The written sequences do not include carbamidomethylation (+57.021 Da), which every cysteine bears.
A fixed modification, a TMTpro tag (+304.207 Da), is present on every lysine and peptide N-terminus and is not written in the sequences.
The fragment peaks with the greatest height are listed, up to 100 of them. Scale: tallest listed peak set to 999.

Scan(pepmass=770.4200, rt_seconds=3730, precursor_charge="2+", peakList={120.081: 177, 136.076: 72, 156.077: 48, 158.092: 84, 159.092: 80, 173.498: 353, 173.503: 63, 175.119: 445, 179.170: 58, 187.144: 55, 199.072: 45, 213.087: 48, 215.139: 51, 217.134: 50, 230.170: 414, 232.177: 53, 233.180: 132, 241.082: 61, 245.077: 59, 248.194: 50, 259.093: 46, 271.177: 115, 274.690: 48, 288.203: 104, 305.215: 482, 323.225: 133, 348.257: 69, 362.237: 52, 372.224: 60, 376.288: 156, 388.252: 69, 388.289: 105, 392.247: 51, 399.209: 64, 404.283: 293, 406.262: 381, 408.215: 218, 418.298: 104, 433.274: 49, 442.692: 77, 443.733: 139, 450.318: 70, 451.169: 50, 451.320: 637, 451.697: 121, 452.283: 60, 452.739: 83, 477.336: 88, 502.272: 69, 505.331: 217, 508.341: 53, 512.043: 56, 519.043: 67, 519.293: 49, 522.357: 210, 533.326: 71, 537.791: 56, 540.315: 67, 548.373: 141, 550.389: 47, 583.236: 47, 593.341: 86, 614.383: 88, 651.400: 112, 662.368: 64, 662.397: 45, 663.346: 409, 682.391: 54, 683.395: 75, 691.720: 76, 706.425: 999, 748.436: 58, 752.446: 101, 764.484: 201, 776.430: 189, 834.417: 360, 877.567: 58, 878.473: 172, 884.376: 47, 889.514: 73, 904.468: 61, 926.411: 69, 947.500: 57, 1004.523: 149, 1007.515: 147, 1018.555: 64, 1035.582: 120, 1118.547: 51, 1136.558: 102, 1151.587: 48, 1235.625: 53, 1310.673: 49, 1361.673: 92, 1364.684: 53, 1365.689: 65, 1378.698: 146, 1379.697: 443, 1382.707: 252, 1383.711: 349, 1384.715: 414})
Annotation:
175.12 y1 +R
288.20 y2 +L
593.34 y5 +GFT
706.43 y6 +L
878.47 y8 +GD
1007.52 y9 +E
1136.56 y10 +E
404.28 b1 +V
533.33 b2 +E
662.37 b3 +E
834.42 b5 +GD
947.50 b6 +L
1004.52 b7 +G
1151.59 b8 +F
158.09 y1-17
271.18 y2-17
372.22 y3-17
519.29 y4-17
1118.55 y10-18
376.29 a1
505.33 a2
120.08 imm. F
305.22 intact tag
Likeliest peptide: VEEGDLGFTLR
Confidence: confident
Mods: only the fixed ones
Formula: C62[13C]7H111N15[15N]2O22
Calculated monoisotopic mass: 1538.8265 Da
Backbone bonds with an ion: 9 of 10
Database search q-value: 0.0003
Species: Rattus norvegicus
Neutral mass: 1538.825 Da
Stretches of unproven order: G4-D5

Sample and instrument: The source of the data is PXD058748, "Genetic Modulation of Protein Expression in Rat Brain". The sample was taken from Rattus norvegicus. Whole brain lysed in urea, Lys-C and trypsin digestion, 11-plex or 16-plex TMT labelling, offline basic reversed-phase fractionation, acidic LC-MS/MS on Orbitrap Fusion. Recorded for this sample: material: whole brain. The sample was digested using trypsin. Which instrument and fragmentation? Orbitrap Fusion and HCD.